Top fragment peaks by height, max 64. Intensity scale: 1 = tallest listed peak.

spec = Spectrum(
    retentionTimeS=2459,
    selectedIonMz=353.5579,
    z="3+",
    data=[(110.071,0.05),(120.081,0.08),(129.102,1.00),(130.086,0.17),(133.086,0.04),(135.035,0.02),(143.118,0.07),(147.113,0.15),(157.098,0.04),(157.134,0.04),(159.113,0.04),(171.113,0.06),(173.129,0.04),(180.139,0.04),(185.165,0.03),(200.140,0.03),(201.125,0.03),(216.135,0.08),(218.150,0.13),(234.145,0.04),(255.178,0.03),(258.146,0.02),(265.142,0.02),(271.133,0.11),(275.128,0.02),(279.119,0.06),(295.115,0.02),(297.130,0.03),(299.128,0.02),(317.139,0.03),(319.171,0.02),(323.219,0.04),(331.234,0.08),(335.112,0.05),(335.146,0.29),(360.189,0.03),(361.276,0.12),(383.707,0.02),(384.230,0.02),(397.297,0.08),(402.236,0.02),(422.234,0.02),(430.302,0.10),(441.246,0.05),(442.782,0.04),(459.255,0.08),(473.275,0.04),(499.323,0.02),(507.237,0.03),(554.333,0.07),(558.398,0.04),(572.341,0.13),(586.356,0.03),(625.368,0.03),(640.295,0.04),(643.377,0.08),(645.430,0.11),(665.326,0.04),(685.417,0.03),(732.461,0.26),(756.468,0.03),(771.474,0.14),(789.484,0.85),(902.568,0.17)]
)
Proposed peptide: GVLGSSKVLAK (confident)
Modified residues: none
Chemical formula: C47H87N13O14
Monoisotopic mass: 1057.6495 Da
Error: +2.2 ppm
Share of listed intensity explained: 64%
Bond coverage: 9 of 10
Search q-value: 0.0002
Neutral mass: 1057.652 Da
Stretches of unproven order: G1-V2
Fragment matches:
ion	m/z
a2	129.102
y1-NH3	130.086
internal LG-CO	143.118
y1	147.113
b2	157.098
internal LG	171.113
y2-H2O	200.140
y2-NH3	201.125
internal SK	216.135
y2	218.150
internal LGS	258.146
y6 2+	323.219
y3	331.234
internal GSSK	360.189
internal SSKV	402.236
y4	430.302
y9-H2O 2+	442.782
y5	558.398
y6	645.430
y7	732.461
y8-H2O	771.474
y8	789.484
y9	902.568

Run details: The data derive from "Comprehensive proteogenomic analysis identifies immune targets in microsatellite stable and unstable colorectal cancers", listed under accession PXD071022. Origin (species): Homo sapiens. Sample details: material: primary tumor tissue (colon); clinical group: colorectal adenocarcinoma; extract: HLA class I peptides (W6/32 immunoprecipitation). The peptides were not produced by a protease digestion step. The mass spectrometer used for acquisition was Orbitrap Ascend.